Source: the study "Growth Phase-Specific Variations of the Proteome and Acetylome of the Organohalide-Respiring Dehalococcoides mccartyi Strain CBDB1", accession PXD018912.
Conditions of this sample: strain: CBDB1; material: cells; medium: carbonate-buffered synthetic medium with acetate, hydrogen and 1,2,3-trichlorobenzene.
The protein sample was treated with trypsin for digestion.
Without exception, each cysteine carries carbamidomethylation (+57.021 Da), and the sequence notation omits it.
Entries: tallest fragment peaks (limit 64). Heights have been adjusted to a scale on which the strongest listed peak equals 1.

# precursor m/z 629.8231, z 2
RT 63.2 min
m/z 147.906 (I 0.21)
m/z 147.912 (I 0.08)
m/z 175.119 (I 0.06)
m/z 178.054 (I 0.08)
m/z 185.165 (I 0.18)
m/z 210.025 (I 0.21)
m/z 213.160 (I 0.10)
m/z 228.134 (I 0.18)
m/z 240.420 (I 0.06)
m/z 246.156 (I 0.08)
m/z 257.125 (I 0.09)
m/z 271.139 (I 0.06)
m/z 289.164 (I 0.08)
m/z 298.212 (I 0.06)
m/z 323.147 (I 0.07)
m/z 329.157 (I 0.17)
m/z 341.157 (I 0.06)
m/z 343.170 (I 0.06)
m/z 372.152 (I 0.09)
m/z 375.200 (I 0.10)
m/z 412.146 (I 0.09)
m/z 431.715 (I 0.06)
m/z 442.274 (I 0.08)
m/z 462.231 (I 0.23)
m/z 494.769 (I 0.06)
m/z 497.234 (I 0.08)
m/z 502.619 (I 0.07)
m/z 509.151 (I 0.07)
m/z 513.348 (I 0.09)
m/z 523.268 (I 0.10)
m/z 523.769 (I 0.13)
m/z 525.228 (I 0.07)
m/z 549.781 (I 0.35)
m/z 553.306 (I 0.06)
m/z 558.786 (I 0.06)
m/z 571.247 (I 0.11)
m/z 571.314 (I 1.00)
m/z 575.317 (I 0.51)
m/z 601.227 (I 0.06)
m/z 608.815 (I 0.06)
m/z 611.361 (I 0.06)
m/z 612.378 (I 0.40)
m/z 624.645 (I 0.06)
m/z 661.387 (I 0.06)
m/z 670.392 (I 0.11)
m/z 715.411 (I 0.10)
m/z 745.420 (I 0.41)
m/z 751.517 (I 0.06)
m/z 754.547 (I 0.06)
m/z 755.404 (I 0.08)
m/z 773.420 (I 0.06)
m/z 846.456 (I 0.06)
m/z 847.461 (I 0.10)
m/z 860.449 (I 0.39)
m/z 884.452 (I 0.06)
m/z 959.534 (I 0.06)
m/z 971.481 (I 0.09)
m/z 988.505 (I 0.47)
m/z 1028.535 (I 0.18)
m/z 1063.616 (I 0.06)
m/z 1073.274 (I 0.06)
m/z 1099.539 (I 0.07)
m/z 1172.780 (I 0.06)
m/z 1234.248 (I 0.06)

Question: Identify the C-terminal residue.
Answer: Arginine (R)

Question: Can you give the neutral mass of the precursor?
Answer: Take the m/z, subtract 1.00728, multiply what remains by 2, and you get 1257.632 Da.

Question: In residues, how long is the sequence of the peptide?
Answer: Length: 11 residues.

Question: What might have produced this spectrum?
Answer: [+43.0058]-VQQDGILSEAR
How sure: 90%

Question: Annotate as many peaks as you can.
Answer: [(175.119, "y1"), (246.156, "y2"), (375.200, "y3"), (462.231, "y4"), (575.317, "y5"), (745.420, "y7"), (860.449, "y8"), (988.505, "y9"), (558.786, "y10²⁺"), (271.139, "b2"), (571.247, "b5"), (884.452, "b8"), (670.392, "y6-H2O"), (971.481, "y9-NH3"), (1099.539, "y10-NH3"), (549.781, "y10-H2O²⁺"), (372.152, "internal-QQD")]

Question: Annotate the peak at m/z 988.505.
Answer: Assignment for m/z 988.505: y9, i.e. the last 9 residues (QDGILSEAR), charge 1+.

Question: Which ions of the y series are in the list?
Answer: y1, y2, y3, y4, y5, y7, y8, y9 and y10.

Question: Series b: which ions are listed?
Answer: b2, b5 and b8.

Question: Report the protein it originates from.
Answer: Small ribosomal subunit protein bS21 (rpsU, Q3ZZ95), residues 23 to 33.